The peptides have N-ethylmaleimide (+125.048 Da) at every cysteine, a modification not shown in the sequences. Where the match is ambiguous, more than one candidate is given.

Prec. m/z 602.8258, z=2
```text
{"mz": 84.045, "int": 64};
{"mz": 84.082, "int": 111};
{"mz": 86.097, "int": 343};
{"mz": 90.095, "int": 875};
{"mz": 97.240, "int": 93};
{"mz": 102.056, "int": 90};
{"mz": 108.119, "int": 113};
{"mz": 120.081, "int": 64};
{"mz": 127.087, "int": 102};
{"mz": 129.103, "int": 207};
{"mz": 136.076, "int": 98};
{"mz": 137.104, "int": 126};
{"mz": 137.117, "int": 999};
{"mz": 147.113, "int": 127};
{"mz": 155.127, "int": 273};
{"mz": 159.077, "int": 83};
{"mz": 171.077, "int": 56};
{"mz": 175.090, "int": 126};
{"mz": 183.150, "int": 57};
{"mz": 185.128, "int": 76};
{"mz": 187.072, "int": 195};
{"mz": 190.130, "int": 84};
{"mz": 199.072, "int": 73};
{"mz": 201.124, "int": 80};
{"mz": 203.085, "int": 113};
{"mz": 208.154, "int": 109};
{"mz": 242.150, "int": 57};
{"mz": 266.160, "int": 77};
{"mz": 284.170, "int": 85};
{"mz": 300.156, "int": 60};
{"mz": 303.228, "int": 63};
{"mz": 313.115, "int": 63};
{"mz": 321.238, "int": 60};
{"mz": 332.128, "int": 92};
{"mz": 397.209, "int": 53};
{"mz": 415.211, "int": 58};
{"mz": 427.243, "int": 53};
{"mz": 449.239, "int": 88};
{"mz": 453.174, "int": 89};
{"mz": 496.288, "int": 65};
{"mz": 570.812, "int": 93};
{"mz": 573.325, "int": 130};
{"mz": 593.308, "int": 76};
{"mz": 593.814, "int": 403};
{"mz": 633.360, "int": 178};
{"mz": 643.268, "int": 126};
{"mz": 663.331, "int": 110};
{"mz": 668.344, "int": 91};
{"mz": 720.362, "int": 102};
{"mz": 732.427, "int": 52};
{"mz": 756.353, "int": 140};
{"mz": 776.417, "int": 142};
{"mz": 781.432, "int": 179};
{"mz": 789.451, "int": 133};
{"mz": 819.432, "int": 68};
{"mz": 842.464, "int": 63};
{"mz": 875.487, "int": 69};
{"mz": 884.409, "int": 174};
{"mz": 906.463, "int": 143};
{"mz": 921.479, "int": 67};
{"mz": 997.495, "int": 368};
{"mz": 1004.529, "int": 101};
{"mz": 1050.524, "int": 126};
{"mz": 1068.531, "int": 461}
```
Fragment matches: y1 +K[Label:13C(6)15N(2)] at 155.127, y2 +E at 284.170, y3 +M at 415.211, y4 +C at 643.268, y5 +L at 756.353, y6 +Q at 884.409, y7 +L at 997.495, y8 +A at 1068.531, b2 +K[Label:13C(6)15N(2)]A at 208.154, b3 +L at 321.238, b7 at 921.479, b8 +E at 1050.524, y1-H2O at 137.117, y2-H2O at 266.160, b3-H2O at 303.228, precursor-H2O++ at 593.814, Imm-E-H2O at 84.045, Imm-L/I at 86.097, Imm-E at 102.056
First choice: K[Label:13C(6)15N(2)]ALQLCMEK[Label:13C(6)15N(2)]
Match confidence: high
Other contenders: none close
Modifications: a heavy SILAC label on K1 and a heavy SILAC label on K9 | Chemical formula: C39[13C]12H89N9[15N]4O15S2 | Precursor mass error: +3.6 ppm | Cleavages seen: 8 of 8 | Source protein: T-complex protein 1 subunit eta (CCT7, Q9VHL2) | Residues: 126-134 | Taxon: Drosophila melanogaster | Observed mass: 1203.637 Da | Residues whose order the peaks leave open: none

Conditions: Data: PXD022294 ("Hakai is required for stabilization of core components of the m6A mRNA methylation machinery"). In terms of species, the sample is from Drosophila melanogaster. Recorded for this sample: strain: S2R+; material: cells; silac mix: Hakai knockdown (heavy) vs lacZ control knockdown (light), forward. Proteins were proteolysed with trypsin. Measured on Q Exactive Plus (HCD).